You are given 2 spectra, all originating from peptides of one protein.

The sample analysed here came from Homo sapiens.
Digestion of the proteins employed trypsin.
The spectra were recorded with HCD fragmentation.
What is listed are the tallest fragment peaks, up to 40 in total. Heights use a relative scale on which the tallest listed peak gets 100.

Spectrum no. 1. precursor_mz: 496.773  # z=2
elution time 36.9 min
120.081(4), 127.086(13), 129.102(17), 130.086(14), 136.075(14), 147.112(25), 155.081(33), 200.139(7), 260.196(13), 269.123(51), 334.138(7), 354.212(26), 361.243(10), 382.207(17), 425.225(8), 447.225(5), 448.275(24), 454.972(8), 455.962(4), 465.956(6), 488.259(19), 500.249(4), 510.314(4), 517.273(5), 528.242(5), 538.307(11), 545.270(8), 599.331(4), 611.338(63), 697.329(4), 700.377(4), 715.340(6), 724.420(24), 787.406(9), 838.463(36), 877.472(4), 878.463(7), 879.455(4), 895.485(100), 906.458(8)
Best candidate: PGNIYSTLK
Match probability: 99%
Fragment ions: 895.49 [y(8)] | 611.34 [y(5)] | 269.12 [b(3)] | 838.46 [y(7)] | 155.08 [b(2)] | 354.21 [a(4)] | 147.11 [y(1)] | 448.28 [y(4)] | 724.42 [y(6)] | 488.26 [precursor-NH3++] | 129.10 [y(1)-H2O] | 382.21 [b(4)] | 136.08 [immonium Y] | 130.09 [y(1)-NH3] | 127.09 [a(2)] | 260.20 [y(2)] | 361.24 [y(3)] | 545.27 [b(5)] | 878.46 [y(8)-NH3] | 715.34 [b(7)-H2O] | 517.27 [a(5)] | 528.24 [b(5)-NH3] | 877.47 [y(8)-H2O]

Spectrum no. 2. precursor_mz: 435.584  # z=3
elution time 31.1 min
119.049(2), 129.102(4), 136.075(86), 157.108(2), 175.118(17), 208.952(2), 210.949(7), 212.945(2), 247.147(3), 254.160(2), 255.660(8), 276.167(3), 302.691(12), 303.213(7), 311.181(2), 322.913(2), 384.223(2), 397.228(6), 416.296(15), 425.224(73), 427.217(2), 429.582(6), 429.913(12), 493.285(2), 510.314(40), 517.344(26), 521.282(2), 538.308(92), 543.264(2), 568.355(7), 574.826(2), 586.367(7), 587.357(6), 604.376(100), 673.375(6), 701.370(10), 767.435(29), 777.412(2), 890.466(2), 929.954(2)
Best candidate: RPGNIYSTLKR
Match probability: 99%
Fragment ions: 604.38 [y(5)] | 538.31 [b(5)] | 136.08 [immonium Y] | 425.22 [b(4)] | 510.31 [a(5)] | 767.44 [y(6)] | 517.34 [y(4)] | 175.12 [y(1)] | 416.30 [y(3)] | 302.69 [y(5)++] | 429.91 [precursor-NH3+++] | 701.37 [b(6)] | 586.37 [y(5)-H2O] | 303.21 [y(2)] | 429.58 [precursor-H2O+++] | 673.38 [a(6)] | 397.23 [a(4)] | 574.83 [y(10)++] | 311.18 [b(3)] | 384.22 [y(6)++] | 254.16 [b(2)] | 157.11 [y(1)-H2O] | 521.28 [b(5)-NH3]

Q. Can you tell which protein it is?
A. Raftlin (RFTN1, Q14699).

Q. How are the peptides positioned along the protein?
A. RPGNIYSTLKR (15-25), PGNIYSTLK (16-24).

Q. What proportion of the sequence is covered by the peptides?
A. The peptides cover 11 of the 578 residues, i.e. 2%.